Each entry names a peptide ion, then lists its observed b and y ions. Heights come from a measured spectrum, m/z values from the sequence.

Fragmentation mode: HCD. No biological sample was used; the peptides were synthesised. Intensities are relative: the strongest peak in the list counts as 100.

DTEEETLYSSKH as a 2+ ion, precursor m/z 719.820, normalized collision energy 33
156.0768 100 y1
217.0819 34 b2
284.1717 13 y2
346.1245 18 b3
371.2037 18 y3
418.2191 1 y7^2+
458.2358 36 y4
475.1671 18 b4
482.7404 2 y8^2+
547.2617 3 y9^2+
604.2097 5 b5
611.7830 5 y10^2+
621.2991 42 y5
662.3068 4 y11^2+
705.2574 6 b6
734.3832 21 y6
835.4308 27 y7
964.4734 17 y8
1093.5160 13 y9
1222.5586 5 y10

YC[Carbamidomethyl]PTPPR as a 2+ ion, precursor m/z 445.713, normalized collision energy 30
175.1190 3 y1
272.1717 1 y2
284.1661 8 y5^2+
324.1013 14 b2
364.1814 4 y6^2+
369.2245 17 y3
470.2722 4 y4
567.3250 100 y5
727.3556 2 y6

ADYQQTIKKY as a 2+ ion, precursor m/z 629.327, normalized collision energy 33
182.0812 23 y1
187.0713 30 b2
310.1761 100 y2
350.1347 25 b3
438.2711 69 y3
454.7636 15 y7^2+
478.1932 19 b4
536.2953 56 y8^2+
538.7904 3 b9^2+
551.3552 18 y4
593.8088 27 y9^2+
652.4028 37 y5
707.2995 14 b6
780.4614 44 y6
820.3835 4 b7
908.5200 26 y7
1071.5834 15 y8
1076.5735 3 b9
1186.6102 3 y9

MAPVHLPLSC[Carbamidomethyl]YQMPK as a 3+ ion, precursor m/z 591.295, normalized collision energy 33
147.1128 23 y1
203.0849 48 b2
244.1656 70 y2
268.6361 2 b5^2+
300.1376 3 b3
325.1782 4 b6^2+
333.6676 2 y5^2+
373.7045 2 b7^2+
375.2061 21 y3
399.2061 2 b4
413.6830 6 y6^2+
457.1989 2 y7^2+
503.2646 12 y4
536.2650 13 b5
562.2674 16 y9^2+
618.8094 3 y10^2+
649.3490 14 b6
666.3279 22 y5
687.3389 14 y11^2+
736.8730 4 y12^2+
746.4018 2 b7
785.3995 17 y13^2+
820.9180 11 y14^2+
826.3586 17 y6
859.4858 3 b8
913.3906 38 y7
1026.4747 8 y8
1123.5275 100 y9
1236.6116 15 y10
1373.6704 3 y11

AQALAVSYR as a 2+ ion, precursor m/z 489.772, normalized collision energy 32
175.1190 6 y1
200.1030 58 b2
271.1401 33 b3
338.1823 2 y2
384.2242 2 b4
425.2143 13 y3
524.2827 21 y4
595.3198 48 y5
708.4039 39 y6
779.4410 100 y7

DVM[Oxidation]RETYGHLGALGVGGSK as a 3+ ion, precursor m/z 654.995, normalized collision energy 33
147.1128 11 y1
215.1026 3 b2
234.1448 8 y2
291.1663 7 y3
348.1878 25 y4
447.2562 7 y5
484.7108 2 b8^2+
498.2853 9 y11^2+
504.2776 25 y6
526.7960 4 y12^2+
553.2402 49 b9^2+
608.3276 3 y13^2+
609.7822 12 b10^2+
617.3617 18 y7
638.2930 21 b11^2+
647.2817 3 b5
658.8515 2 y14^2+
673.8115 18 b12^2+
688.3988 10 y8
730.3536 5 b13^2+
745.4203 100 y9
748.3294 4 b6
758.8643 13 b14^2+
801.4233 1 y16^2+
808.3985 3 b15^2+
836.9092 2 b16^2+
858.5043 40 y10
865.4200 3 b17^2+
874.9410 2 y17^2+
908.9360 1 b18^2+
911.3928 9 b7
968.4142 48 b8
995.5632 1 y11
1052.5847 2 y12
1105.4731 8 b9

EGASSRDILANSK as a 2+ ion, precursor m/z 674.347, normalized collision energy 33
147.1128 50 y1
187.0713 7 b2
234.1448 100 y2
258.1085 4 b3
348.1878 52 y3
419.2249 50 y4
465.2380 5 b9^2+
532.3090 23 y5
581.3148 3 y11^2+
588.2736 6 b6
609.8255 33 y12^2+
645.3930 11 y6
703.3005 38 b7
816.3846 42 b8
929.4687 71 b9
1000.5058 95 b10
1090.5851 4 y10
1114.5487 67 b11
1161.6222 3 y11
1201.5808 23 b12

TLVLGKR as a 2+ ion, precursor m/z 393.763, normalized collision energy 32
175.1190 39 y1
215.1390 53 b2
237.1634 4 y4^2+
286.6976 7 y5^2+
303.2139 3 y2
314.2074 7 b3
360.2354 29 y3
473.3195 68 y4
572.3879 100 y5
685.4719 4 y6

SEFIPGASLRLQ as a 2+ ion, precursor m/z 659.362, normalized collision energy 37
147.0764 1 y1
217.0819 46 b2
364.1503 25 b3
416.2616 1 y3
421.2481 8 y8^2+
529.3456 1 y4
616.3777 4 y5
687.4148 3 y6
744.4363 11 y7
841.4890 100 y8
954.5731 3 y9
1101.6415 2 y10